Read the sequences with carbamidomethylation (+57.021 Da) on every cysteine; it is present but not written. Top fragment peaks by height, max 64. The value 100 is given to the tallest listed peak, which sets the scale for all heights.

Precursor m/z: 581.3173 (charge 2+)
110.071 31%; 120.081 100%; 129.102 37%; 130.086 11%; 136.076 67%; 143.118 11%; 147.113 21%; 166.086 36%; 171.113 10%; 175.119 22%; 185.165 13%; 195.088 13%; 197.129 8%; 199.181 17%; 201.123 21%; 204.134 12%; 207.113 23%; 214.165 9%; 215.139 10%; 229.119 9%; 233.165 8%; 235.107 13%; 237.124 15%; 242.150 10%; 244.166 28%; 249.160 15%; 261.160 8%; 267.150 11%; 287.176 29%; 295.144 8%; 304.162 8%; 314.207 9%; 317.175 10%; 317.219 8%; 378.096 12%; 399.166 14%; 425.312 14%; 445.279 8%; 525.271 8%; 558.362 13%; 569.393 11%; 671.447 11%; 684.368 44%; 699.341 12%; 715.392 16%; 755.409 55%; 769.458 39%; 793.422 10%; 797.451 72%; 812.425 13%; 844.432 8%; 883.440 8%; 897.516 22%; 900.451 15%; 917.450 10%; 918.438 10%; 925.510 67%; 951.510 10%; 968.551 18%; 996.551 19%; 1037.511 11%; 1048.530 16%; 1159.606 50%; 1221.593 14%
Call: LLDRDALQAF [secure]
Monoisotopic mass: 1160.6190 Da
Matched intensity: 37%
Observed mass: 1160.620 Da
Termini: one end was not made by the enzyme
Order taken from the database: L1-A6
Fragment assignments: imm(F) = 120.08, y1 = 166.09, a2 = 199.18, y2 = 237.12, a3 = 314.21, b6 = 684.37, a7 = 769.46, b7 = 797.45, a8 = 897.52, y8-H2O = 917.45, y8-NH3 = 918.44, b8 = 925.51, a9 = 968.55, b9 = 996.55

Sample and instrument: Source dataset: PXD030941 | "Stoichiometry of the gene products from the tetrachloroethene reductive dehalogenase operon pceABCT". Proteins were subjected to digestion with trypsin. Instrument: Orbitrap Exploris 480.